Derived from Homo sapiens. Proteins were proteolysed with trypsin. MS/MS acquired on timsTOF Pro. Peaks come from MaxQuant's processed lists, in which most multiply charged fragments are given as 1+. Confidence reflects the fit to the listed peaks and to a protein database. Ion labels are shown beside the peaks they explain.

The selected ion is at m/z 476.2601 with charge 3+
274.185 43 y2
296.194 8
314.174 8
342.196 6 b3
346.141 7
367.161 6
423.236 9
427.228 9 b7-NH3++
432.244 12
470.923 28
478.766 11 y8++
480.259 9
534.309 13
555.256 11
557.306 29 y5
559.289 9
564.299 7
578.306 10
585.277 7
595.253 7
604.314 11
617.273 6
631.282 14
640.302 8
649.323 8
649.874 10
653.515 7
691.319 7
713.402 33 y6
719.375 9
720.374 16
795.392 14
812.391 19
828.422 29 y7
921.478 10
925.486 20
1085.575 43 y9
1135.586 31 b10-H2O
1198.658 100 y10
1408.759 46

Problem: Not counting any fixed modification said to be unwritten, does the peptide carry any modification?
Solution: Yes, the peptide is modified: deamidation on N6.

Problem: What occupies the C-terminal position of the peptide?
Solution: That is arginine (R).

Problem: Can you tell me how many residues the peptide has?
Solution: Peptide length = 12 residues.

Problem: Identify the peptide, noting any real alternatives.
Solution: EVIEKN(deam)RPADVR
Conf.: near certain, 99%
Other possibilities: none